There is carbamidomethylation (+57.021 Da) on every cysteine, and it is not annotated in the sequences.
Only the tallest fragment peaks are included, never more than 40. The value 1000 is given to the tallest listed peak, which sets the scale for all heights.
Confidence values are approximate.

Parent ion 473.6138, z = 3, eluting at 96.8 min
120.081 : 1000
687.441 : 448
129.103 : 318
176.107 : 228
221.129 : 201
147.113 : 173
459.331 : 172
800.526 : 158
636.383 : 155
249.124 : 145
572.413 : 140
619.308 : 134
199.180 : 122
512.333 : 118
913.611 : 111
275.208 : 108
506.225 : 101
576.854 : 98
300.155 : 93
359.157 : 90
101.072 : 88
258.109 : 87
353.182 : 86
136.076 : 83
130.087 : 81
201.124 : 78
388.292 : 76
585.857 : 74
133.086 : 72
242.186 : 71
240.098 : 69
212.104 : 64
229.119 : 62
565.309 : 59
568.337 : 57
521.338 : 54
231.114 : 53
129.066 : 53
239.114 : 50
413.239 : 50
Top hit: FTEQLIDLALKK
Probability correct: 0.99
Calculated monoisotopic mass: 1417.8181 Da; Error: +1.1 ppm; Share of listed intensity explained: 84%; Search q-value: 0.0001; Protein match: rDNA transcriptional regulator POL5 (POL5, P39985); Location: 159-170; Taxon: Saccharomyces cerevisiae; Stretches of unproven order: none
Identified fragments: y1 (147.113) | y2 (275.208) | y3 (388.292) | y4 (459.331) | y5 (572.413) | y6 (687.441) | y7 (800.526) | y8 (913.611) | y9^2 (521.338) | y10^2 (585.857) | y11^2 (636.383) | b2 (249.124) | b4 (506.225) | b5 (619.308) | y1-18 (129.103) | y1-17 (130.087) | y9-18^2 (512.333) | y10-18^2 (576.854) | b2-18 (231.114) | a2 (221.129) | internal ID-28 (201.124) | internal ID (229.119) | internal EQ-18 (240.098) | internal LK (242.186) | internal EQ (258.109) | internal DLA (300.155) | internal TEQ (359.157) | internal IDLA (413.239) | Q immonium (101.072) | F immonium (120.081)

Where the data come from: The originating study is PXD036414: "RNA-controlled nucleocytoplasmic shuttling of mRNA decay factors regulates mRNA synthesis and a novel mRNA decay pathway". The sample is from Saccharomyces cerevisiae. Experimental condition: treatment: anti-FLAG pull-down (bait Xrn1-FLAG); extract: SDS-PAGE in-gel tryptic digest. Proteins were digested with trypsin. MS/MS on Q Exactive, fragmentation by HCD.